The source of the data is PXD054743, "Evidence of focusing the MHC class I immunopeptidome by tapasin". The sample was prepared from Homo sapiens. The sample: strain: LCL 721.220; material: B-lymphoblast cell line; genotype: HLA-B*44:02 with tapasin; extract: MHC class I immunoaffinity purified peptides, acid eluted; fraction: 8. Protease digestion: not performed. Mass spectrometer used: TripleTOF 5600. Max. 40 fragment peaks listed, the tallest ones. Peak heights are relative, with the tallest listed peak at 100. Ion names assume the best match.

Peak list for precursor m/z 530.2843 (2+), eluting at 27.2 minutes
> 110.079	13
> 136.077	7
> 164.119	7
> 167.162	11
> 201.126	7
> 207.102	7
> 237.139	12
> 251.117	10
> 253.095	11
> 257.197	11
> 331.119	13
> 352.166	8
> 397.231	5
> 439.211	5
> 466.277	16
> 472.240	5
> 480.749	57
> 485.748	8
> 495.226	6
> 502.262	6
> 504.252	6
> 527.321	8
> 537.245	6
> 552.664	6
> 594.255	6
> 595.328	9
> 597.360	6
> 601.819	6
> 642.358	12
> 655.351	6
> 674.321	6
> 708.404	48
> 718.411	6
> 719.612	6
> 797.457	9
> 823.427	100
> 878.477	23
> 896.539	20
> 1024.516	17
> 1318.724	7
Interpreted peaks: {"y3 +RKY": 466.277, "y4 +E": 595.328, "y5 +L": 708.404, "y6 +D": 823.427, "y7^2+ +H": 480.749, "b2 +VH": 237.139, "b3 +D": 352.166, "b7": 878.477, "y7-17^2+": 472.240, "HD internal": 253.095, "immonium Y": 136.077}
Candidate: VHDLERKY, high
Chemical formula: C47H74N14O14 | Calculated mass: 1058.5509 Da | Error: +3.0 ppm | Share of listed intensity explained: 55% | Backbone bonds with an ion: 6 of 7 | Measured neutral mass: 1058.554 Da | Stretches of unproven order: R6-K7